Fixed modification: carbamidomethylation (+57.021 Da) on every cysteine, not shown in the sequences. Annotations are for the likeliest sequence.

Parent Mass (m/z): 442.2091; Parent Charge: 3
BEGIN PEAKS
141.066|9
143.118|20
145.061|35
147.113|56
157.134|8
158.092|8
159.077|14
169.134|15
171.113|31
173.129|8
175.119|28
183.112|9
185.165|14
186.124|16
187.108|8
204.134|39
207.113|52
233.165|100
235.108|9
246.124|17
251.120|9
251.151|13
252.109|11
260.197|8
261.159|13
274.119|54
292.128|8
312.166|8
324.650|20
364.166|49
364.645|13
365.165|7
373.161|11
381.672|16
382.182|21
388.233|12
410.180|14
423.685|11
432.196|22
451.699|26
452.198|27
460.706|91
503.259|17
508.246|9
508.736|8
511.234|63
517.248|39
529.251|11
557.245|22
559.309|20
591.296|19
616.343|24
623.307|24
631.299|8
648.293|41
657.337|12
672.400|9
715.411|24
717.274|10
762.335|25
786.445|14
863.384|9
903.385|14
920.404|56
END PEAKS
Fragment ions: 147.113 [y1+]; 204.134 [y2+]; 364.166 [y3+]; 511.234 [y4+]; 648.293 [y5+]; 324.650 [y5++]; 762.335 [y6+]; 381.672 [y6++]; 863.384 [y7+]; 432.196 [y7++]; 920.404 [y8+]; 460.706 [y8++]; 517.248 [y9++]; 145.061 [b2+]; 292.128 [b3+]; 186.124 [y2-H2O+]; 187.108 [y2-NH3+]; 373.161 [y6-NH3++]; 423.685 [y7-NH3++]; 903.385 [y8-NH3+]; 451.699 [y8-H2O++]; 452.198 [y8-NH3++]; 508.246 [y9-H2O++]; 508.736 [y9-NH3++]; 274.119 [b3-H2O+]; 141.066 [int(GT-H2O)]; 143.118 [int(LG-CO)]; 159.077 [int(GT)]; 171.113 [int(LG)]; 207.113 [int(SF-CO)]; 233.165 [int(FL-CO)]; 235.108 [int(SF)]; 252.109 [int(NH)]; 261.159 [int(FL)]; 410.180 [int(GTNH)]
Likeliest peptide: GSFLGTNHFCGK
Confidence in the match: 99%
Calculated mass: 1323.6030 Da | Intensity explained: 71% | Bond coverage: 10 of 11

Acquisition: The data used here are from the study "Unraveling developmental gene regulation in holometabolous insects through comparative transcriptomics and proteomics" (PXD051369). Taxonomy: Bombyx mori. Experimental condition: material: whole animal; time: egg, freshly laid (white); stage: egg. The protein sample was treated with trypsin for digestion. Spectra from Orbitrap Exploris 480, fragmentation method HCD.